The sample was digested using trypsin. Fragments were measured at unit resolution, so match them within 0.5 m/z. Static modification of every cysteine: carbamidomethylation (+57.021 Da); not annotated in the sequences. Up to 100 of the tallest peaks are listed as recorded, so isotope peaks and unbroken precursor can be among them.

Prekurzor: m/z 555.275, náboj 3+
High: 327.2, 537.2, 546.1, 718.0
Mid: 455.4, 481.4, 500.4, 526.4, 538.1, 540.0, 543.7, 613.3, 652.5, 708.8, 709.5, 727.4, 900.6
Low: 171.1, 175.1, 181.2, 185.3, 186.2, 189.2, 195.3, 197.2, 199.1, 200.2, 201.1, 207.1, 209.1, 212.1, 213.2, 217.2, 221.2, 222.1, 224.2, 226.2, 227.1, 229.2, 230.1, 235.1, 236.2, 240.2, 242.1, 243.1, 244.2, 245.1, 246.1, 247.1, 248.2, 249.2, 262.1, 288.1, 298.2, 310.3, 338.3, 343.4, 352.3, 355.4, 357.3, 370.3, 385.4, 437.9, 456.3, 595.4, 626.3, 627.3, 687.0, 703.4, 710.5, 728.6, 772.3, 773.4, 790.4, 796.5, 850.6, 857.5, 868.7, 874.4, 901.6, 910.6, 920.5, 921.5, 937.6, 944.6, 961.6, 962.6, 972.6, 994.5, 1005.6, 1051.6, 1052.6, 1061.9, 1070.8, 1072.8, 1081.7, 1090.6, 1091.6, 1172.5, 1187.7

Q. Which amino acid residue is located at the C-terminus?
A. It is lysine (K).

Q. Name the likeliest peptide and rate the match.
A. TKMNVESFNLDHTK
Confidence in the match: almost certain

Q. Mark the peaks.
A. y2 (248.2); b6^2 (352.3); y3 (385.4); y7^2 (437.9); y8^2 (481.4); y4 (500.4); b9^2 (526.4); y9^2 (546.1); y5 (613.3); y11^2 (652.5); b6 (703.4); b12^2 or y12-18^2 (708.8); y12^2 (718.0); y6 (727.4); y6 M+1 (728.6); b7 (790.4); y7-17 (857.5); b8-17 (920.5); b8 (937.6); y8 (961.6); y8 M+1 (962.6); b9 (1051.6); b9 M+1 (1052.6); y9 (1090.6); y9 M+1 (1091.6)